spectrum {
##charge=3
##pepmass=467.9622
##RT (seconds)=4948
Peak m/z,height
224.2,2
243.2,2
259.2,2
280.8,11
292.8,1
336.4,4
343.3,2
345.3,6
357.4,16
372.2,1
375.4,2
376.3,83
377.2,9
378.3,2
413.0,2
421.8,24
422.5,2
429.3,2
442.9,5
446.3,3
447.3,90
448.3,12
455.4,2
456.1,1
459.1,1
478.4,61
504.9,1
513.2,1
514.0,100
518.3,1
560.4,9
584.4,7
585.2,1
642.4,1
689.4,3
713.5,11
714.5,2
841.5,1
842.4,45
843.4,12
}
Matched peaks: 376.3 [y1 +K(tmt)], 447.3 [y2 +A], 560.4 [y3 +I], 280.8 [y3++], 689.4 [y4 +E], 345.3 [y4++], 343.3 [b1 +(tmt)-L], 584.4 [b3 +QL], 713.5 [b4 +E], 357.4 [b4++], 842.4 [b5 +E], 421.8 [b5++], 478.4 [b6++ +I], 514.0 [b7++ +A], 429.3 [y2-H2O], 336.4 [y4-H2O++], 377.2 [y1 iso1], 448.3 [y2 iso1], 585.2 [b3 iso1], 714.5 [b4 iso1], 843.4 [b5 iso1]
Sequence: (tmt)-LQLEEIAK(tmt) (0.99)
Modifications: a TMT 6/10/11-plex tag on the N-terminus and a TMT 6/10/11-plex tag on K8 | Chemical formula: C58[13C]8H114N12[15N]2O18 | Share of listed intensity explained: 94% | Bonds covered: 6 of 7 | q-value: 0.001 | Precursor neutral mass: 1400.865 Da | Stretches of unproven order: Q2-L3

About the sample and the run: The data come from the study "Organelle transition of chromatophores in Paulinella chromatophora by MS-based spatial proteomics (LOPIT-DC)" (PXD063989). The biological source of the sample is Paulinella chromatophora. Spatial proteomics (LOPIT-DC) of the amoeba Paulinella chromatophora to map protein localisation, including the recently acquired photosynthetic chromatophore organelle. Four independent cultures were lysed and fractionated by differential ultracentrifugation into 10 fractions plus whole cell lysate, which were TMT-labelled and pooled per replicate. Sample conditions: material: cells; channels: 10 differential centrifugation fractions plus whole cell lysate. Cleavage enzyme: trypsin. Run on Orbitrap Fusion Lumos, fragmented with CID. MS2 resolution: low (0.5 m/z tolerance).